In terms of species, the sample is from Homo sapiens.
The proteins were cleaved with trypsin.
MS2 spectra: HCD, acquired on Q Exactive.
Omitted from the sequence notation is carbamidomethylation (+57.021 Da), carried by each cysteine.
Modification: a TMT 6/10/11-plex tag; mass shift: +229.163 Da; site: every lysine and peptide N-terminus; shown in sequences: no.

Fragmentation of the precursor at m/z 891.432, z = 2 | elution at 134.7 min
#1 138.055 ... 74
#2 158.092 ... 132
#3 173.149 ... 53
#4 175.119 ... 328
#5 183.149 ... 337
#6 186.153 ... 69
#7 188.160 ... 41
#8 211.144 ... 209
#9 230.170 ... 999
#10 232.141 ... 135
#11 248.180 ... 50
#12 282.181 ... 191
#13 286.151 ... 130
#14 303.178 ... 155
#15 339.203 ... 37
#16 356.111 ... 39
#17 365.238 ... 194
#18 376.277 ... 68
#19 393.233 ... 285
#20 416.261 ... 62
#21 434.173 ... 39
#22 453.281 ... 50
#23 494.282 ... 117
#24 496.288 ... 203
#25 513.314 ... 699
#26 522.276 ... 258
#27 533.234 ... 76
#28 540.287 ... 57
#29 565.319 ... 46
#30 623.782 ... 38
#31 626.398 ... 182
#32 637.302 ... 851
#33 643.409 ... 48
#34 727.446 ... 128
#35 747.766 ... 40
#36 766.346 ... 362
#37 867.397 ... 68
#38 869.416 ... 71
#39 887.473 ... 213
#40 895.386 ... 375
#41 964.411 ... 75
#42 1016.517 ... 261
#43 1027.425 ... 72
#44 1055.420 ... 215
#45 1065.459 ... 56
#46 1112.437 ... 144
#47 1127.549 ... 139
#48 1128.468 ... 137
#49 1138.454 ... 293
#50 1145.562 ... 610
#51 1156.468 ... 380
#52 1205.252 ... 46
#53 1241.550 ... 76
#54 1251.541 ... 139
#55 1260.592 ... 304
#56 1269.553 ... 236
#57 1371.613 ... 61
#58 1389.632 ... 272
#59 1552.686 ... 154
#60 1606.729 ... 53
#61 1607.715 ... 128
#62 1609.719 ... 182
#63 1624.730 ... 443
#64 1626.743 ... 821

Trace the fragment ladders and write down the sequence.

The precursor at m/z 891.432 with charge 2+ has a neutral mass of 1780.849 Da.

y fragments, read from the C-terminus, starting with one water and one proton (19.018):
y1 175.119: +156.101 = R
y2 232.141: +57.022 = G
y3 303.178: +71.037 = A
y4 416.261: +113.083 = L/I
y5 513.314: +97.053 = P
y6 626.398: +113.084 = L/I
y7 727.446: +101.048 = T
y8 887.473: +160.027 = C(+57.02)
y9 1016.517: +129.044 = E
y10 1145.562: +129.045 = E
y11 1260.592: +115.030 = D
y12 1389.632: +129.040 = E
What is left from the last y ion to MH+: 392.22 = Y with the terminal +229.16

Stepping through the b ions from the N-terminus, beginning from a proton (1.007):
b1 393.233: +392.226 = Y with the terminal +229.16
b2 522.276: +129.043 = E
b3 637.302: +115.026 = D
b4 766.346: +129.044 = E
b5 895.386: +129.040 = E
b6 1055.420: +160.034 = C(+57.02)
b7 1156.468: +101.048 = T
b8 1269.553: +113.085 = L/I

The peptide assignment is YEDEECTLPIAGR, for which the calculated mass is 1780.850 Da. Telling L from I takes more than these masses.

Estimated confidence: confident, 99%
Annotation:
175.119 y1
232.141 y2
303.178 y3
416.261 y4
513.314 y5
626.398 y6
727.446 y7
887.473 y8
1016.517 y9
1145.562 y10
1260.592 y11
1389.632 y12
393.233 b1
522.276 b2
637.302 b3
766.346 b4
895.386 b5
1055.420 b6
1156.468 b7
1269.553 b8
158.092 y1-NH3
286.151 y3-NH3
496.288 y5-NH3
1127.549 y10-H2O
1371.613 y12-H2O
1138.454 b7-H2O
1251.541 b8-H2O
365.238 a1
494.282 a2
867.397 a5
1027.425 a6
1128.468 a7
1241.550 a8
183.149 int(LP-CO)
211.144 int(LP)
282.181 int(PIA)
339.203 int(PIAG)
230.170 whole tag